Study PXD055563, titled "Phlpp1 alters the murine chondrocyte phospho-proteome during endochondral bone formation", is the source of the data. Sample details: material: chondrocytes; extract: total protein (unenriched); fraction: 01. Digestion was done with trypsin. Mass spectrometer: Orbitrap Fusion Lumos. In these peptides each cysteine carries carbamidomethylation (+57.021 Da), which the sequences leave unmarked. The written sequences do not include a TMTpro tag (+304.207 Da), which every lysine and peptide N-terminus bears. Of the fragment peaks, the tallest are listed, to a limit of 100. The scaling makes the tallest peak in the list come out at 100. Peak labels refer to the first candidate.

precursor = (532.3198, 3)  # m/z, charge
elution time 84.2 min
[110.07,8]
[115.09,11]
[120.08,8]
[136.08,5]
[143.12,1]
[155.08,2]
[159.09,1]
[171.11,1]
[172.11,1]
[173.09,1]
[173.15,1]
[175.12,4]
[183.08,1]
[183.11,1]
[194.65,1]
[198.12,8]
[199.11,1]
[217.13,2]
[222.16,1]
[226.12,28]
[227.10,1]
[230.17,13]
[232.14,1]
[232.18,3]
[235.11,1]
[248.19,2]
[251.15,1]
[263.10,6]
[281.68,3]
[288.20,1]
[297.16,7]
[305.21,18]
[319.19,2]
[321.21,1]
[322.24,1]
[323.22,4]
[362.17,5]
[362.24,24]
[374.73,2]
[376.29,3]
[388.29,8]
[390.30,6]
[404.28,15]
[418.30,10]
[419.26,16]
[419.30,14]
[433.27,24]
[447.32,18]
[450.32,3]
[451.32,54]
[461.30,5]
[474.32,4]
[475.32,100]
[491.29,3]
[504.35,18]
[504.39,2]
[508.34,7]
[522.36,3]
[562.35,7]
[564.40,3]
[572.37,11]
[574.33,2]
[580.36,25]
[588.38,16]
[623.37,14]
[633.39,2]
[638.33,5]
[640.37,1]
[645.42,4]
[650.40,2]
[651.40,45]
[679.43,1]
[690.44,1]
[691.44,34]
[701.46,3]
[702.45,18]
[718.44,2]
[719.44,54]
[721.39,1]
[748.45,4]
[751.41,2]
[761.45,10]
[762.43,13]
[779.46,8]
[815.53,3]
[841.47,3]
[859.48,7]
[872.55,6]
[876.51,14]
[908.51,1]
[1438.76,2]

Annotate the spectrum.
451.32 → y1+ +K
580.36 → y2+ +E
651.40 → y3+ +A
779.46 → y4+ +Q
876.51 → y5+ +P
362.24 → b1+ +G
475.32 → b2+ +L
572.37 → b3+ +P
719.44 → b4+ +F
562.35 → y2-H2O+
281.68 → y2-H2O++
633.39 → y3-H2O+
761.45 → y4-H2O+
762.43 → y4-NH3+
859.48 → y5-NH3+
447.32 → a2+
691.44 → a4+
198.12 → internal-PQ-CO
226.12 → internal-PQ
297.16 → internal-PQA
120.08 → imm. F
305.21 → cleaved tag

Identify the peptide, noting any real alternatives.
GLPFPQAEK
Conf.: 0.99

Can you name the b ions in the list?
b1, b2, b3 and b4.

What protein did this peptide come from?
Protein SPT2 homolog (Spty2d1, Q68FG3), residues 254 to 262.

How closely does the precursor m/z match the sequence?
From the calculated m/z, 532.3198, an error of 0.0 ppm follows.